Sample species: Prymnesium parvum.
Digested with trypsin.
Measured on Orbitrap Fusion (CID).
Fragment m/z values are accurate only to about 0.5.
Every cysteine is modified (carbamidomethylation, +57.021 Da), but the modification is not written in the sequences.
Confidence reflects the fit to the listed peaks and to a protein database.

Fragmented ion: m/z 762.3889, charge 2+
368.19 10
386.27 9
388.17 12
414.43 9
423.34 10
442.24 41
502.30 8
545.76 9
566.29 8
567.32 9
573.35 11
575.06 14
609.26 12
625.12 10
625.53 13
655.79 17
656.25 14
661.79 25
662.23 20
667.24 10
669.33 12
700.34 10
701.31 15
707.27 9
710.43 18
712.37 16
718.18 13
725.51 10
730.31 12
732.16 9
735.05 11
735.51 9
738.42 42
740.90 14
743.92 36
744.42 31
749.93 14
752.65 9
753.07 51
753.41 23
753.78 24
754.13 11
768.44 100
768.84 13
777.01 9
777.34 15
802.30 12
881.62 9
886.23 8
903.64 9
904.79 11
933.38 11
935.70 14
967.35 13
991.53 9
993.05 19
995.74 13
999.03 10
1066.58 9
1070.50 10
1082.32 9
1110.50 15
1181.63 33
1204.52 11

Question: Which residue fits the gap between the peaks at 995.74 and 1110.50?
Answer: With a residue mass of 115.03, aspartate (D) matches the gap of 114.76.

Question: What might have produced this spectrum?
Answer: SVGVADGGLPNDPAVR
Chance of being right: 0.99

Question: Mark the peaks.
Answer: a5 (386.27), b5 (414.43), y4 (442.24), y14^2 (669.33), b9-H2O (738.42), p-H2O^2 (753.07), y7 (768.44), y8 (881.62), b11 (967.35), y10 (995.74), y11 (1110.50), y12 (1181.63)